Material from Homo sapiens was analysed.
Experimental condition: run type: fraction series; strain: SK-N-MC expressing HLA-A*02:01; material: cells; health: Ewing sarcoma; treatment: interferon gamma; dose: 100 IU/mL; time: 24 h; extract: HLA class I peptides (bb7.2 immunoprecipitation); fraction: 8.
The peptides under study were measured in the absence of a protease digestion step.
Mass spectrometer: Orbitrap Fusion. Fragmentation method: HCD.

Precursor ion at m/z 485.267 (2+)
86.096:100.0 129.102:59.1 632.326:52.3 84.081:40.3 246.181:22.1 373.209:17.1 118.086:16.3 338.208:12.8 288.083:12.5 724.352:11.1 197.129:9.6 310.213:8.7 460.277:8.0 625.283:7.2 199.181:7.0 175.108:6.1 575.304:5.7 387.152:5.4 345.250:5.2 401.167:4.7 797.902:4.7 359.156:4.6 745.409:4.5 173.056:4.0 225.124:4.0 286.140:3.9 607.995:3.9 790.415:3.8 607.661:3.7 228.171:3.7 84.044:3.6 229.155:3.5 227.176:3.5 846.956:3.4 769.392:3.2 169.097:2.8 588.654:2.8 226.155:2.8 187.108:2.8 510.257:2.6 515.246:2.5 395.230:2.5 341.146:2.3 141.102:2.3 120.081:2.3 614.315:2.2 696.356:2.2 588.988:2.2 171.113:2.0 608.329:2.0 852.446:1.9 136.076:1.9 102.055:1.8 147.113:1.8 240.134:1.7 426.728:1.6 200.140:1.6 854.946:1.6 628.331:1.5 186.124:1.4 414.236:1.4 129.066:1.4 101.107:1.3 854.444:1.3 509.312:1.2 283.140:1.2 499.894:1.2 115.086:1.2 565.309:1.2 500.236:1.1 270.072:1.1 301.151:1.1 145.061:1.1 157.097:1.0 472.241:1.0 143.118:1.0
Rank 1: [Gln->pyro-Glu]-QLIGDDVKV
Reliability: 99%
Runners-up: none
Mods: cyclisation to pyroglutamate on the N-terminus | Backbone bonds with an ion: 7 of 8 | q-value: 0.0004 | From protein: Vacuolar protein sorting-associated protein 29 (VPS29, Q9UBQ0) | Taxon: Homo sapiens | Residues the ladder does not order: Q1-L2
Marked peaks: y1 +V = 118.086, y2 +K = 246.181, y3 +V = 345.250, y4 +D = 460.277, y5 +D = 575.304, y6 +G = 632.326, y7 +I = 745.409, y7++ = 373.209, b2 +[Gln->pyro-Glu]-QL = 225.124, b3 +I = 338.208, b4 +G = 395.230, b5 +D = 510.257, b6 +D = 625.283, b7 +V = 724.352, b8 +K = 852.446, b8++ = 426.728, y2-H2O = 228.171, y2-NH3 = 229.155, y6-H2O = 614.315, a1 = 84.044, a2 = 197.129, a3 = 310.213, a7 = 696.356, int(IG-CO) = 143.118, int(GD-CO) = 145.061, int(IG) = 171.113, int(GD) = 173.056, int(LI-CO) = 199.181, int(LI) = 227.176, int(IGD) = 286.140, int(GDD) = 288.083, int(GDDV) = 387.152, int(IGDD) = 401.167, K-NH3 immonium = 84.081, L/I immonium = 86.096, K immonium = 101.107